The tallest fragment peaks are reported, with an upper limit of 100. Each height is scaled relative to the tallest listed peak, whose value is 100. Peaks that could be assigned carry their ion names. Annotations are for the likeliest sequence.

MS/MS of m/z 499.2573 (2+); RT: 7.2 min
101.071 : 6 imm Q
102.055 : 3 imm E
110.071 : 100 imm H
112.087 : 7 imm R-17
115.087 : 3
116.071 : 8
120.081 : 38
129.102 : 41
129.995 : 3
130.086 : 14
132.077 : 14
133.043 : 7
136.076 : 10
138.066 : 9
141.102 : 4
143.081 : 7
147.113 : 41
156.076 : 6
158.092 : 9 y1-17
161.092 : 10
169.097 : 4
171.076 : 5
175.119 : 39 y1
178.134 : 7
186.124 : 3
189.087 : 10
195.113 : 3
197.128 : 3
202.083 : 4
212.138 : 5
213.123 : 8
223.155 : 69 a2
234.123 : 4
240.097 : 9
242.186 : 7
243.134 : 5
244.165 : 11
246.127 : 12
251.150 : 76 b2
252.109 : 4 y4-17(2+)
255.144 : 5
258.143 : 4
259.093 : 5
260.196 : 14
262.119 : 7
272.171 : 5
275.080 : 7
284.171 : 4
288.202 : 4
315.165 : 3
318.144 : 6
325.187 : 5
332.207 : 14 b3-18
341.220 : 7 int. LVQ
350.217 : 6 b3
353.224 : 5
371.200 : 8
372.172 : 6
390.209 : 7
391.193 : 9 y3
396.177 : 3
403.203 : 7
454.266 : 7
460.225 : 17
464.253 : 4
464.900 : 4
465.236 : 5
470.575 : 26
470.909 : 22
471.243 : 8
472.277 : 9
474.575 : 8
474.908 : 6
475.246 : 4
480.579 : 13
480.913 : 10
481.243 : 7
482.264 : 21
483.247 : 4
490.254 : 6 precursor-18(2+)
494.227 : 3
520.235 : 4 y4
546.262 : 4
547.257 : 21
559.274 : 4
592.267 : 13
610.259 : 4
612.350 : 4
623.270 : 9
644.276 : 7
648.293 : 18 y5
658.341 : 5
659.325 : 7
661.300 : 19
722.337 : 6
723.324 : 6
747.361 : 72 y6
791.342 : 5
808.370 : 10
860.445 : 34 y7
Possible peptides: {"HLVQESER": "99%"}
Modifications: none
Calculated mass: 996.4989 Da
Precursor error: +1.2 ppm
Explained intensity: 40%
Bonds covered: 6 of 7
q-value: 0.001
Observed mass: 996.500 Da

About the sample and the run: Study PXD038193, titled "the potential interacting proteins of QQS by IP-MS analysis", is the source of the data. Sample: Arabidopsis thaliana. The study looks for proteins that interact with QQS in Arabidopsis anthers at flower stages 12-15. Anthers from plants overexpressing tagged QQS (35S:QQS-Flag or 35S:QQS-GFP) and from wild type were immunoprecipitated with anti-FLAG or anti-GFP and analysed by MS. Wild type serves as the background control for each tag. Protease used: trypsin. Setup: LTQ, HCD.